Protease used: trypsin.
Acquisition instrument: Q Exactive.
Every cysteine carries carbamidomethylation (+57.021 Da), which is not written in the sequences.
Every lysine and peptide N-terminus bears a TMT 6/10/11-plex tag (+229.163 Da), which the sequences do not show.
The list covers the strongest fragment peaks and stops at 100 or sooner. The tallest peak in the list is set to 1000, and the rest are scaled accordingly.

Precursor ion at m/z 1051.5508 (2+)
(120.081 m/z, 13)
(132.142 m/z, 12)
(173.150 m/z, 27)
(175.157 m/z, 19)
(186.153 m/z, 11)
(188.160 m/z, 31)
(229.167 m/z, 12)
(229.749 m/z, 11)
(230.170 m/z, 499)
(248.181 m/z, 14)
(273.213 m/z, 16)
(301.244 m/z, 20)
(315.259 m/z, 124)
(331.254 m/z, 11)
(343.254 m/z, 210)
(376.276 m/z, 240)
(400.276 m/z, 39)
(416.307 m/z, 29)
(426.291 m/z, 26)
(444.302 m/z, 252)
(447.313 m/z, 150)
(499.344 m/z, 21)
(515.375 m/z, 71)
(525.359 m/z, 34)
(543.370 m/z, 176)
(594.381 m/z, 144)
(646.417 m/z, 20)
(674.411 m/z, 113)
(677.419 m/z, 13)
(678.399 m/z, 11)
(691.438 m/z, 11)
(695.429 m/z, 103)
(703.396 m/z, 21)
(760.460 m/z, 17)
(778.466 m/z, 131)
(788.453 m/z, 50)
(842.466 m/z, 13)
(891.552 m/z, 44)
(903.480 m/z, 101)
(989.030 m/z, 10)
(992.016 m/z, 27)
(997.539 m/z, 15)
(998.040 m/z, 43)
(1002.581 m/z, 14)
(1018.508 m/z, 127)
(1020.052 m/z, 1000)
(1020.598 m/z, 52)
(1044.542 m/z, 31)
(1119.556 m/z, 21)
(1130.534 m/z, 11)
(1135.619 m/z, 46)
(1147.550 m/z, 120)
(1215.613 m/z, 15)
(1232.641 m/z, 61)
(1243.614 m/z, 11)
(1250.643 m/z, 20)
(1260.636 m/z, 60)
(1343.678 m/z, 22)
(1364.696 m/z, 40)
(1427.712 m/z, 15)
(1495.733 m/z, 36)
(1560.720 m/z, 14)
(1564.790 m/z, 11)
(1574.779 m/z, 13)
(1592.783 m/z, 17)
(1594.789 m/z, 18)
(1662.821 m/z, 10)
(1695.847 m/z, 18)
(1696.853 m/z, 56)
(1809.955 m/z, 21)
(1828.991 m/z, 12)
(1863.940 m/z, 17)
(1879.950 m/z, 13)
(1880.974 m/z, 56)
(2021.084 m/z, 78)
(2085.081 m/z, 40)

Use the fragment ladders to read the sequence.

Given a precursor m/z of 1051.5508 and a charge of 2+, the neutral mass equals 2101.087 Da.

y-ion ladder, read starting at the C-terminus, from H2O plus a proton (19.018):
y1 376.276: +357.258 = K(+229.16)
y2 447.313: +71.037 = A
y3 594.381: +147.068 = F
y4 695.429: +101.048 = T
y5 842.466: +147.037 = M(+15.99)
How far from the last y ion to MH+? 1259.63 = an unread stretch

From a start of one proton (1.007), the b ions read from the N-terminal end:
b1 343.254: +342.247 = L/I with the terminal +229.16
b2 444.302: +101.048 = T
b3 543.370: +99.068 = V
b4 674.411: +131.041 = M
b5 788.453: +114.042 = N
b6 903.480: +115.027 = D
b7 1018.508: +115.028 = D
b8 1147.550: +129.042 = E
b9 1260.636: +113.086 = L/I

The matched peptide reads LTVMNDDEIM[Oxidation]TFAK and has a calculated mass of 2101.084 Da. The ladders do not distinguish L from I.

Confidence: 99%
Interpreted peaks:
m/z 120.081: immonium F
m/z 230.170: tag ion
m/z 315.259: a1
m/z 343.254: b1
m/z 376.276: y1
m/z 416.307: a2
m/z 426.291: b2-H2O
m/z 444.302: b2
m/z 447.313: y2
m/z 515.375: a3
m/z 525.359: b3-H2O
m/z 543.370: b3
m/z 594.381: y3
m/z 646.417: a4
m/z 674.411: b4
m/z 677.419: y4-H2O
m/z 678.399: y4-NH3
m/z 695.429: y4
m/z 760.460: a5
m/z 778.466: y5-CH4SO
m/z 788.453: b5
m/z 842.466: y5
m/z 891.552: y6-CH4SO
m/z 903.480: b6
m/z 1018.508: b7
m/z 1020.598: y7-CH4SO
m/z 1119.556: a8
m/z 1130.534: b8-NH3
m/z 1135.619: y8-CH4SO
m/z 1147.550: b8
m/z 1232.641: a9
m/z 1243.614: b9-NH3
m/z 1250.643: y9-CH4SO
m/z 1260.636: b9
m/z 1343.678: b10-CH4SO
m/z 1364.696: y10-CH4SO
m/z 1495.733: y11-CH4SO
m/z 1594.789: y12-CH4SO
m/z 1662.821: b13-CH4SO
m/z 1695.847: y13-CH4SO